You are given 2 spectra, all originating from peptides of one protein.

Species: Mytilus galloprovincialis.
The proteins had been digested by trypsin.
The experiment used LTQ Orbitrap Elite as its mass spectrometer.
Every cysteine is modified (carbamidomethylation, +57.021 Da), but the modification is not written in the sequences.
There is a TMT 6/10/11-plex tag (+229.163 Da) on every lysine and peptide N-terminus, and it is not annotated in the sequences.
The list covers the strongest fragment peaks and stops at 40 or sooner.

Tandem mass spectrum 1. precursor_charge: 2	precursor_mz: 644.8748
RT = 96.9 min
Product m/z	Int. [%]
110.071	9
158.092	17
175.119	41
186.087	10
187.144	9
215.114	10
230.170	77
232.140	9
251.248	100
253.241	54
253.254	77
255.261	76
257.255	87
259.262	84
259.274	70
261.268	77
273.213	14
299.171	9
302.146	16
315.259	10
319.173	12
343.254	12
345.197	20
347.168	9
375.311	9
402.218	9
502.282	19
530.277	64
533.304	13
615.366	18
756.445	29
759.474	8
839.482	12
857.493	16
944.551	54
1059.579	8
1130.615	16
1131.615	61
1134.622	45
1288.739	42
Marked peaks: y_1-NH3 158.09; y_1 175.12; y_2-NH3 215.11; cleaved tag 230.17; y_2 232.14; int GQL 299.17; y_3-NH3 302.15; y_3 319.17; b_1 345.20; b_2 402.22; a_3 502.28; b_3 530.28; y_5 533.30; b_5 756.45; y_7 759.47; b_6-H2O 839.48; b_6 857.49; y_9 944.55; parent 1288.74
Best hit: N[+0.9840]GQLITISGR (confident)

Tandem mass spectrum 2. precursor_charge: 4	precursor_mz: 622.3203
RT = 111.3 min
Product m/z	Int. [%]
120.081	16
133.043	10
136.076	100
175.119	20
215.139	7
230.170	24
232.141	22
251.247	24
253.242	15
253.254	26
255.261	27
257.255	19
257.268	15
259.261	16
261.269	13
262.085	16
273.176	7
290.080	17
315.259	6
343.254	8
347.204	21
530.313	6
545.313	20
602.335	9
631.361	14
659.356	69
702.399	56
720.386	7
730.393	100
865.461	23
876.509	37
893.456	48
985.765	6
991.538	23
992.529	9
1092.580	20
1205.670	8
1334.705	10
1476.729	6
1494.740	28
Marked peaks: imm C(cam) 133.04; imm Y 136.08; y_1 175.12; int IT 215.14; cleaved tag 230.17; int CE-CO 262.09; int CE 290.08; a_1 315.26; b_1 343.25; y_3 347.20; int N[+0.9840]GK 530.31; b_3 545.31; b_4 602.34; a_5 631.36; b_5 659.36; a_6 702.40; b_6 730.39; a_7 865.46; y_6 876.51; b_7 893.46; y_7 991.54; b_8 992.53; y_8 1092.58; y_9 1205.67; y_10 1334.71; y_11-H2O 1476.73; y_11 1494.74
Best hit: LSDGGAYVCEITN[+0.9840]GKDTAR (confident)

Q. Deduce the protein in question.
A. Obscurin-RhoGEF (MGAL_10B050380, A0A8B6D3Z8).